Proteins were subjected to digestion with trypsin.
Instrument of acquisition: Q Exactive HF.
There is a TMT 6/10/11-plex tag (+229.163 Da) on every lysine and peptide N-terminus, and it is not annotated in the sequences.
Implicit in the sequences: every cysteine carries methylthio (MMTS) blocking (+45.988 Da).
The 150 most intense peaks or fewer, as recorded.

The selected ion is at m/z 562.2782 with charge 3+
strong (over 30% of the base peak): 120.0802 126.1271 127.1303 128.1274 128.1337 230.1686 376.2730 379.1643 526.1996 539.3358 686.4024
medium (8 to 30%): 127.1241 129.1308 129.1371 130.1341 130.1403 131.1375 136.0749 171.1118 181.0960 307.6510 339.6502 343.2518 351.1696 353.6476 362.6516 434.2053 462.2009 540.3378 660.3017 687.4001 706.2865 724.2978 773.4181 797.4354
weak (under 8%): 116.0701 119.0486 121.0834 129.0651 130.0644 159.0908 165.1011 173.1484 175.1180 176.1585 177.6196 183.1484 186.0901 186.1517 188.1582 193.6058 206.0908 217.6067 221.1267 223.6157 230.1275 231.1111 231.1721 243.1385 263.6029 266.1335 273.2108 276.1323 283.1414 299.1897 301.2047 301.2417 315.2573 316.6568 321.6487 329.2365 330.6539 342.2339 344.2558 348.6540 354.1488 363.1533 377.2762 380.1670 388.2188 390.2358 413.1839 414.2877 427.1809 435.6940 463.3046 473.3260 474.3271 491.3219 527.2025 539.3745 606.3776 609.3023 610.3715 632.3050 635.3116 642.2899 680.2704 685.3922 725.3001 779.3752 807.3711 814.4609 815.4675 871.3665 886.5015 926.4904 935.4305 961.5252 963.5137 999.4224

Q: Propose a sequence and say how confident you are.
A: CM[Oxidation]PTFQFYK
Assignment confidence: 0.99

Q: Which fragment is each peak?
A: Imm-F = 120.0802 | Imm-F+i = 121.0834 | reporter = 126.1271 | reporter = 127.1241 | reporter = 127.1303 | reporter = 128.1274 | reporter = 128.1337 | reporter = 129.1308 | reporter = 129.1371 | reporter = 130.1341 | reporter = 130.1403 | reporter = 131.1375 | Imm-Y = 136.0749 | cleaved tag = 230.1686 | cleaved tag+i = 231.1721 | internal FQ = 276.1323 | a1 = 351.1696 | y1 = 376.2730 | y1+i = 377.2762 | b1 = 379.1643 | b1+i = 380.1670 | b2-CH4SO = 462.2009 | b2 = 526.1996 | b2+i = 527.2025 | y2 = 539.3358 | y2+i = 540.3378 | b4-CH4SO = 660.3017 | y3 = 686.4024 | y3+i = 687.4001 | b4-H2O = 706.2865 | b4 = 724.2978 | b4+i = 725.3001 | y4-NH3 = 797.4354 | b5-CH4SO = 807.3711 | y4 = 814.4609 | y4+i = 815.4675 | b5 = 871.3665 | b6-CH4SO = 935.4305 | y5 = 961.5252 | b6 = 999.4224

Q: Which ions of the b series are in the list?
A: b1, b2, b4, b5 and b6.

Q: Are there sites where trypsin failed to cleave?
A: Missed cleavages: none.